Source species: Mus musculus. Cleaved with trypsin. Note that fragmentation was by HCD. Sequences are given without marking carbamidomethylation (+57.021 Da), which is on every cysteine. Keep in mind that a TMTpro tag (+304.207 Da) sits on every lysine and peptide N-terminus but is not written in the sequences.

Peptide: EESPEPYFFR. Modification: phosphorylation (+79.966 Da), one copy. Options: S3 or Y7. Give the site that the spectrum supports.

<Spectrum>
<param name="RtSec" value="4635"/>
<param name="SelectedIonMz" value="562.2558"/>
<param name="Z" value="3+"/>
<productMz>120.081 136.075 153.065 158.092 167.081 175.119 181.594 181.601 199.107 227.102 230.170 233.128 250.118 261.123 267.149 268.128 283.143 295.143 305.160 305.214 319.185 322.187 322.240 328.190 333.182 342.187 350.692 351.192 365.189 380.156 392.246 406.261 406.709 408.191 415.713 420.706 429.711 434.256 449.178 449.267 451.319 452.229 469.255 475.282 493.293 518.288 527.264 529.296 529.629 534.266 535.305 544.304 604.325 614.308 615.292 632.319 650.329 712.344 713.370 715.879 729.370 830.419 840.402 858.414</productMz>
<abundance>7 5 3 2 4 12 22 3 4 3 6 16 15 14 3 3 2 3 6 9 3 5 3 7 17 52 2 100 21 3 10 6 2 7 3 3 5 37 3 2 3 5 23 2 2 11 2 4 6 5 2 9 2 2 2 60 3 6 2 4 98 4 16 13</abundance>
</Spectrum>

Localization to S3 is in line with y5^2 at 365.189 and y6^2 at 429.711; localization to Y7 is not. Site assignment: S3 (EES(+79.97)PEPYFFR).

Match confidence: high
Annotated peaks: 120.081 is Imm-F; 136.075 is Imm-Y; 158.092 is y1-NH3; 175.119 is y1; 199.107 is PE-CO internal; 227.102 is PE internal; 233.128 is PY-CO internal; 261.123 is PY internal; 267.149 is FF-CO internal; 295.143 is FF internal; 305.160 is y2-NH3; 305.214 is intact tag; 322.187 is y2; 365.189 is y5^2; 406.261 is a1; 408.191 is PYF internal; 420.706 is y6-H2O^2; 429.711 is y6^2; 434.256 is b1; 452.229 is y3-NH3; 469.255 is y3; 535.305 is a2; 614.308 is y4-H2O; 615.292 is y4-NH3; 632.319 is y4; 712.344 is y5-NH3; 729.370 is y5; 840.402 is y6-H2O; 858.414 is y6